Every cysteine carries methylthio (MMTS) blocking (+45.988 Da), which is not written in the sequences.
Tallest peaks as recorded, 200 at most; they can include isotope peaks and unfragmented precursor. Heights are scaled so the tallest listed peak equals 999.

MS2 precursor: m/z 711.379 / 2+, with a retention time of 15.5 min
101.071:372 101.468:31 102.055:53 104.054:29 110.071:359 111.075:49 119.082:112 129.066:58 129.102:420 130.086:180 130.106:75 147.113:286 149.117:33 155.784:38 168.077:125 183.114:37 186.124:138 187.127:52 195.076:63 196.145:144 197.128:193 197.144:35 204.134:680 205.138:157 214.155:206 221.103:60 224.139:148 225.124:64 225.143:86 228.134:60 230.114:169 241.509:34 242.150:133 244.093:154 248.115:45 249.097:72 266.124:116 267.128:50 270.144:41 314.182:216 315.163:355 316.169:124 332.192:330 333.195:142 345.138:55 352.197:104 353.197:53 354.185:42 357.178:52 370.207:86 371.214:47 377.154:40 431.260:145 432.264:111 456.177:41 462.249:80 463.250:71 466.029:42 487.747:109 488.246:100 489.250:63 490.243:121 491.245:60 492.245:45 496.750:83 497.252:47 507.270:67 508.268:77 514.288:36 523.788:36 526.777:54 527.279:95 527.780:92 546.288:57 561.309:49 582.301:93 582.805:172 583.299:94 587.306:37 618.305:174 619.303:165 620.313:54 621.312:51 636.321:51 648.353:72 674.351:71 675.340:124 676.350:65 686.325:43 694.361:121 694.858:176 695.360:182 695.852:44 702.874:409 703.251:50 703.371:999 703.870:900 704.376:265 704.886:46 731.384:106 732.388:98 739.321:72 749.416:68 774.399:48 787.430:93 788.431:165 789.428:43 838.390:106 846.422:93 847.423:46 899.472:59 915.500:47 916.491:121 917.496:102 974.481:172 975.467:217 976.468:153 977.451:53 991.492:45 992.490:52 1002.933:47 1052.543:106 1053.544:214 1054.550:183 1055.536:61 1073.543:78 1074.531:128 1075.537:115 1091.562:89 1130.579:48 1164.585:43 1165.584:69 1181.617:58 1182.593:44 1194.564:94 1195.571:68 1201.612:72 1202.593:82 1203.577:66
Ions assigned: 204.134 y_2; 129.102 y_1-H2O; 702.874 p-NH3++; 101.071 a_1; 110.071 imm. H; 315.163 y_3-NH3; 332.192 y_3; 147.113 y_1; 314.182 y_3-H2O; 214.155 a_2; 130.086 y_1-NH3; 618.305 b_5-NH3; 974.481 b_8-NH3; 205.138 y_2 13C; 244.093 NE internal; 224.139 b_2-H2O; 431.260 y_4; 333.195 y_3 13C; 186.124 y_2-H2O; 242.150 b_2; 316.169 y_3-NH3 13C; 490.243 b_4-NH3; 266.124 QH internal; 487.747 b_8-NH3++; 731.384 b_6-NH3; 1052.543 y_9; 352.197 b_3-H2O; 488.246 b_8-NH3++ 13C; 732.388 b_6-NH3 13C; 582.301 y_10-NH3++; 787.430 y_7; 370.207 b_3; 1073.543 b_9-NH3; 130.106 y_1-H2O 13C; 1201.612 b_10-NH3; 674.351 y_6; 507.270 b_4; 225.124 b_2-NH3; 491.245 b_4-NH3 13C; 228.134 LN internal; 526.777 y_9++; 102.055 imm. E; 992.490 b_8 13C; 357.178 LNE internal; 267.128 QH internal 13C; 111.075 imm. H 13C; 915.500 y_8; 991.492 b_8
Hits:
  QLQHQLNEVQGK (prob. 99%)
Mods: none
Monoisotopic mass: 1420.7423 Da
Backbone bonds with an ion: 9 of 11
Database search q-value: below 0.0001
Measured neutral mass: 1420.743 Da
Stretches of unproven order: Q1-L2, N7-E8

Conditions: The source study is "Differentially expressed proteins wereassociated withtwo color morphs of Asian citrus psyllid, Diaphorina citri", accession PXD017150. Sample species: Diaphorina citri. For digestion, trypsin was used. For these measurements the instrument was Q Exactive.